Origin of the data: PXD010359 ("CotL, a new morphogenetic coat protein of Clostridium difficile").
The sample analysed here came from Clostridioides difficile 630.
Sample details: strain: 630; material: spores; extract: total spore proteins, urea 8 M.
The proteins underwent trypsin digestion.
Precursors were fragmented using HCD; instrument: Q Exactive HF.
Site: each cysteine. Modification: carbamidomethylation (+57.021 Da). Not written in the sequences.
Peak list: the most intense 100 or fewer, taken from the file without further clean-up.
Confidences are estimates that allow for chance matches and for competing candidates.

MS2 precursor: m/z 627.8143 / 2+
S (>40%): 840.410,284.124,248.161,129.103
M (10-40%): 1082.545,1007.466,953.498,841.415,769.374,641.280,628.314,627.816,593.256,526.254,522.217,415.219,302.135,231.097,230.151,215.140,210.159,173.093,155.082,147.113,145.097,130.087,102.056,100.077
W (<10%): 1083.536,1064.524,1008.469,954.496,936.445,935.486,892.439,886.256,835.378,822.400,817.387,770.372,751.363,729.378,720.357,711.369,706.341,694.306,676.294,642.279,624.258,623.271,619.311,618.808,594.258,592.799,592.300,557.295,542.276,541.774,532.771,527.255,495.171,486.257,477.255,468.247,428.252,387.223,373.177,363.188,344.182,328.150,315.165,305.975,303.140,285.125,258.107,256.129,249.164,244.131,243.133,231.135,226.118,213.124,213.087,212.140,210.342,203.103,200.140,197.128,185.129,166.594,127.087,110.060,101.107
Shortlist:
#1 ATEIAKDYDTK 0.99
Mods: none | Elemental formula: C54H87N13O21 | Theoretical neutral mass: 1253.6139 Da | Error: +0.1 ppm | Explained intensity: 88% | Organism: Clostridioides difficile | Order not shown by the fragments: none
Interpreted peaks: y1 147.113 | y2 248.161 | y3 363.188 | y4 526.254 | y5 641.280 | y6 769.374 | y7 840.410 | y8 953.498 | y8++ 477.255 | y9 1082.545 | y9++ 541.774 | y10++ 592.300 | b2 173.093 | b3 302.135 | b4 415.219 | b5 486.257 | b7 729.378 | b8 892.439 | b9 1007.466 | y1-H2O 129.103 | y1-NH3 130.087 | y2-H2O 230.151 | y2-NH3 231.135 | y5-H2O 623.271 | y5-NH3 624.258 | y6-H2O 751.363 | y7-H2O 822.400 | y8-H2O 935.486 | y9-H2O 1064.524 | y9-H2O++ 532.771 | b2-H2O 155.082 | b3-H2O 284.124 | b5-H2O 468.247 | b7-H2O 711.369 | a2 145.097 | a4 387.223 | p-H2O++ 618.808 | p++ 627.816 | internal-IA 185.129 | internal-AK 200.140 | internal-TE-CO 203.103 | internal-TE-H2O 213.087 | internal-EI-CO 215.140 | internal-TE 231.097 | internal-EI 243.133 | internal-KD 244.131 | internal-AKD 315.165 | internal-TEI 344.182 | internal-IAKD 428.252 | internal-DYDT 495.171 | internal-KDYD 522.217 | Imm-K 101.107 | Imm-E 102.056 | y2 isotope 249.164 | b3-H2O isotope 285.125 | b3 isotope 303.140 | y4 isotope 527.255 | y9++ isotope 542.276 | y10++ isotope 592.799 | p-H2O++ isotope 619.311 | p++ isotope 628.314 | y5 isotope 642.279 | y6 isotope 770.372 | y7 isotope 841.415 | y8 isotope 954.496 | b9 isotope 1008.469